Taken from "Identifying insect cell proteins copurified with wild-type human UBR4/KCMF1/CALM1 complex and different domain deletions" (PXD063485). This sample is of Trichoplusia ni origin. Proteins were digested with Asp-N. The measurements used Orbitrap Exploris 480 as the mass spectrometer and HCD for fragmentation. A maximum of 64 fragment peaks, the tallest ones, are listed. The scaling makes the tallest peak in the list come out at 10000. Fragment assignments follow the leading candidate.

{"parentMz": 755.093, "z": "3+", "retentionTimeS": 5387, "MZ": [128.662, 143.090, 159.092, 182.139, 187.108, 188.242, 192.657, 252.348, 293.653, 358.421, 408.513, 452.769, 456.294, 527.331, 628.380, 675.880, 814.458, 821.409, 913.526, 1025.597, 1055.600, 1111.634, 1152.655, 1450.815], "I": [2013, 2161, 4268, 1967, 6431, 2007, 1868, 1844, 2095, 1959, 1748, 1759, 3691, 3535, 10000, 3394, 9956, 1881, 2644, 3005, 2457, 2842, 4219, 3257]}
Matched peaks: 159.092 [imm(W)], 187.108 [a2], 456.294 [y4], 527.331 [y5], 628.380 [y6], 675.880 [b13++], 814.458 [y7], 913.526 [y8], 1055.600 [y10], 1111.634 [b10], 1152.655 [y11]
Proposed sequence: DVSNNKLRALPAAVWTAPALR [90%]
Formula: C101H167N31O28; Explained intensity: 66%; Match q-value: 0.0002; Neutral mass: 2262.257 Da; Residues the ladder does not order: D1-L10, P18-R21